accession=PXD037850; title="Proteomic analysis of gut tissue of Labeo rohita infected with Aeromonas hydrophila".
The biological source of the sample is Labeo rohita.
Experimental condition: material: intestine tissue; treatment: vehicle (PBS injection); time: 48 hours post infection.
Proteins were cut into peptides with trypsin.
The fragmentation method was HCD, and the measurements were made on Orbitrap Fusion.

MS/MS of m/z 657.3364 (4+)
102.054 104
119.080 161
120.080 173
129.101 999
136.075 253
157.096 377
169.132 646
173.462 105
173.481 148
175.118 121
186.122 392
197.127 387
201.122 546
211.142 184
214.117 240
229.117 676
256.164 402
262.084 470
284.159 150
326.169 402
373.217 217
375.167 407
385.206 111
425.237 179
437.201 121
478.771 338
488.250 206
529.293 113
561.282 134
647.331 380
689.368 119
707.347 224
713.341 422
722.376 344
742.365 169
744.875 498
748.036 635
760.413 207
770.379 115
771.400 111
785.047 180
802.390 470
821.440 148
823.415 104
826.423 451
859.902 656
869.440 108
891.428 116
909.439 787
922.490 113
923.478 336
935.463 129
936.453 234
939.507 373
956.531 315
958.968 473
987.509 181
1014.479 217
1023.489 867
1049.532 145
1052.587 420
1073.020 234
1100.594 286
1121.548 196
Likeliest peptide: GVVEPVEVVDN[+0.9840]GDRTHTVSYVPTR (high)
Modifications: deamidation on N11
Molecular formula: C113H180N32O40
Intensity explained: 57%
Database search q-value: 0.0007
Order not shown by the fragments: G1-V2, G12-H16, S19-V21, P22-T23
Ions assigned:
- imm. E, 102.054
- a2, 129.101
- imm. Y, 136.075
- b2, 157.096
- int PV-CO, 169.132
- y1, 175.118
- int PV, 197.127
- int TV, 201.122
- int VE, 229.117
- b3, 256.164
- int VEP, 326.169
- y3, 373.217
- b4, 385.206
- int VVEP, 425.237
- y6, 722.376
- y13^2+, 744.875
- y20^3+, 748.036
- y14^2+, 802.390
- y7, 821.440
- y15^2+, 859.902
- y16^2+, 909.439
- y8, 922.490
- y17^2+, 958.968
- y18-H2O^2+, 1014.479
- y18^2+, 1023.489
- y19^2+, 1073.020
- y20^2+, 1121.548